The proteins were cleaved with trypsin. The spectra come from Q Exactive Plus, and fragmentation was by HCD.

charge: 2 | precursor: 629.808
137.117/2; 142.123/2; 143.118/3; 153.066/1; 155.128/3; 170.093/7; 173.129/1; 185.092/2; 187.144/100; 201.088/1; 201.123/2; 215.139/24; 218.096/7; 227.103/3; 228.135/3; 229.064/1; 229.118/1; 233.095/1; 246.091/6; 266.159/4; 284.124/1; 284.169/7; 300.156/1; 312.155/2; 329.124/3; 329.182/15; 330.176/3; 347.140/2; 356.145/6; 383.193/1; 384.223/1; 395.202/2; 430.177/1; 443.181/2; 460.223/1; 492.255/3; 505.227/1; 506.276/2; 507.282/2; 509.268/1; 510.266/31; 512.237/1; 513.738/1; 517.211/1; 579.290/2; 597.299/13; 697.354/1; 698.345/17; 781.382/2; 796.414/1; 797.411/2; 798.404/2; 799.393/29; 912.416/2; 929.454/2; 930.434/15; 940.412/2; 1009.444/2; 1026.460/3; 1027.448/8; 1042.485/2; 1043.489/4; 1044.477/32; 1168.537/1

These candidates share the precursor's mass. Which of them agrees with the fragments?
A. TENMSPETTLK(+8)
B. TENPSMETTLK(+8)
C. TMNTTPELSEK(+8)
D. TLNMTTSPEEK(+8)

D, that is, TLNMTTSPEEK(+8). Compare the matched b and y ions: 2 for A, 2 for B, 5 for C and 12 for D.

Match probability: 99%
Assignments: a2 187.144; y9 1044.477; y4 510.266; y7 799.393; b2 215.139; y6 698.345; y8 930.434; b3 329.182; y5 597.299; y9-NH3 1027.448; y2 284.169; internal-NM-CO 218.096; internal-PEE 356.145; internal-NM 246.091; y2-H2O 266.159; y9-H2O 1026.460; internal-LN 228.135; internal-PE 227.103; y4-H2O 492.255; y1 155.128; internal-NMT 347.140; y7-H2O 781.382; y8-H2O 912.416; internal-SPEE 443.181; internal-SP 185.092; y1-H2O 137.117; y3-H2O 395.202; y10++ 579.290; b3-NH3 312.155; y9-H2O++ 513.738; b4 460.223; internal-MT 233.095